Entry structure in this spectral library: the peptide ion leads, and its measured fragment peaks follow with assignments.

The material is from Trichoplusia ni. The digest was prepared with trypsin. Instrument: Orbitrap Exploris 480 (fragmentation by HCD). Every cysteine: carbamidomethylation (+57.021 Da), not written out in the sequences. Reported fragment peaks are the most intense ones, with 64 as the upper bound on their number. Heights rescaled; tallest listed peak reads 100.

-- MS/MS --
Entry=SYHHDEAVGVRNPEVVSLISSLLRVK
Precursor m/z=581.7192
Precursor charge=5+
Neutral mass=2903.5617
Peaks
120.081, 47.83
129.102, 11.80 <y1-18>
130.065, 8.03
130.086, 10.94 <y1-17>
132.081, 5.97
136.076, 33.15 <immonium Y>
147.113, 13.32 <y1>
159.092, 20.25
169.097, 8.59
169.133, 6.41
173.129, 10.94 <int. SL-28>
197.128, 7.73
201.123, 12.50 <int. SL>
223.108, 25.49 <a2>
268.166, 8.86
320.628, 9.59 <b5(2+)>
351.203, 6.43
358.245, 6.74 <y6(2+)>
371.653, 6.73
385.148, 20.08 <b6(2+)>
388.162, 10.61 <b3>
401.761, 21.28 <y7(2+)>
420.667, 20.15 <b7(2+)>
458.303, 8.70 <y8(2+)>
514.846, 6.64 <y9(2+)>
515.367, 20.90 <y4>
521.916, 8.40
522.249, 12.19
531.245, 19.85 <b14(3+)>
558.360, 15.48 <y10(2+)>
564.608, 6.56
607.895, 7.35 <y11(2+)>
620.299, 8.40
626.304, 11.04
628.451, 12.94 <y5>
653.336, 8.91
656.067, 9.28 <y18(3+)>
656.402, 12.70 <y18(3+)+i>
671.322, 8.39
683.321, 17.81 <b12(2+)>
689.087, 6.26 <y19(3+)>
708.688, 10.94
715.481, 38.23 <y6>
720.852, 6.65
737.030, 10.24
746.740, 8.78
752.407, 9.66
760.713, 9.77
761.376, 10.47
763.931, 6.15
769.290, 8.15 <b6>
796.365, 55.57 <b14(2+)>
802.514, 100.00 <y7>
831.904, 6.92
836.897, 10.06 <b15-18(2+)>
837.388, 6.12 <b15-17(2+)>
840.325, 18.04 <b7>
845.900, 46.53 <b15(2+)>
895.432, 12.98 <b16(2+)>
895.934, 20.04 <b16(2+)+i>
915.602, 23.65 <y8>
920.499, 6.52
929.945, 27.83 <b17-18(2+)>
938.944, 17.61 <b17(2+)>
Est. probability: 0.99

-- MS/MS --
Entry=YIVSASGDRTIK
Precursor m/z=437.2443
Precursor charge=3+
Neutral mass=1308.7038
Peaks
120.081, 8.20
129.066, 8.83
129.102, 38.87 <y1-18>
130.086, 29.39 <y1-17>
131.081, 12.48 <int. SA-28>
136.076, 100.00 <immonium Y>
147.113, 31.49 <y1>
156.077, 5.91
159.076, 8.16 <int. SA>
159.113, 10.28 <int. VS-28>
167.105, 4.68
169.097, 6.97 <int. VS-18>
185.164, 9.63 <int. IV-28>
187.108, 9.37 <int. VS>
196.144, 15.21
197.128, 15.31
209.103, 3.93
213.160, 3.52 <int. IV>
214.154, 7.64
218.150, 12.98
224.139, 4.17
225.098, 4.38
240.133, 5.26
249.159, 57.37 <a2>
277.154, 11.43 <b2>
316.175, 4.63
316.666, 8.79
325.179, 4.39
359.713, 5.44
362.181, 4.75
388.717, 4.90 <y7(2+)>
389.212, 4.61
423.963, 4.75
424.237, 9.63 <y8(2+)>
425.543, 4.36
431.546, 8.34
445.753, 6.05
456.724, 5.38
467.222, 4.66
467.752, 22.73 <y9(2+)>
479.992, 3.49
501.272, 5.67
505.231, 4.47
514.238, 9.19
517.286, 18.75 <y10(2+)>
517.345, 5.21 <y4>
524.243, 6.83
524.744, 8.20
564.950, 4.91
578.281, 3.61
582.770, 4.15
587.291, 6.67
591.773, 4.66
689.394, 11.17 <y6>
760.398, 4.54
775.381, 4.47
776.427, 30.20 <y7>
778.393, 4.52
803.378, 6.54
806.405, 4.18
847.464, 24.44 <y8>
887.459, 4.33
916.490, 4.15 <y9-18>
934.496, 40.04 <y9>
Est. probability: 0.90

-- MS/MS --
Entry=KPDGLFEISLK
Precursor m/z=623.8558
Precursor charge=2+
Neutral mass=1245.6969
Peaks
120.081, 14.07 <immonium F>
126.055, 5.19
129.102, 93.45 <y1-18>
130.086, 37.67 <y1-17>
136.075, 20.29
147.113, 65.87 <y1>
165.139, 5.26
173.128, 7.06 <int. IS-28>
181.115, 4.96
185.092, 6.31 <int. PD-28>
187.144, 5.53
195.113, 6.72
201.123, 4.74 <int. IS>
209.128, 7.47 <b2-17>
213.087, 8.84 <int. PD>
225.170, 7.59
226.154, 15.40 <b2>
243.639, 26.29
260.197, 22.52 <y2>
266.149, 4.99
270.108, 11.78 <int. PDG>
286.139, 5.93 <int. DGL>
292.165, 9.25
323.172, 11.00 <b3-18>
341.183, 9.09 <b3>
347.228, 30.43 <y3>
355.197, 8.71
383.192, 10.69 <int. PDGL>
389.217, 16.67
394.203, 7.85 <b7(2+)>
447.224, 6.04 <int. GLFE>
460.312, 15.91 <y4>
494.260, 7.38 <b9(2+)>
511.287, 5.72 <b5>
530.264, 4.82 <int. PDGLF>
559.810, 29.53 <y10(2+)>
581.649, 6.36
589.356, 8.43 <y5>
607.840, 6.52
608.339, 6.72
614.848, 16.43 <p-18(2+)>
615.344, 34.93 <p-17(2+)>
621.322, 5.13
658.357, 8.01 <b6>
659.302, 26.09 <int. PDGLFE>
688.383, 5.06
701.425, 7.63
736.423, 22.79 <y6>
772.390, 14.03
787.397, 31.31 <b7>
841.406, 6.22
859.422, 6.86
872.479, 7.24
900.481, 19.61 <b8>
906.529, 30.54 <y8>
917.504, 7.21
952.480, 5.08
969.504, 17.60 <b9-18>
972.508, 6.30
987.516, 24.95 <b9>
1021.555, 45.98 <y9>
1100.600, 19.05 <b10>
1118.609, 100.00 <y10>
1215.672, 4.75
Est. probability: 0.99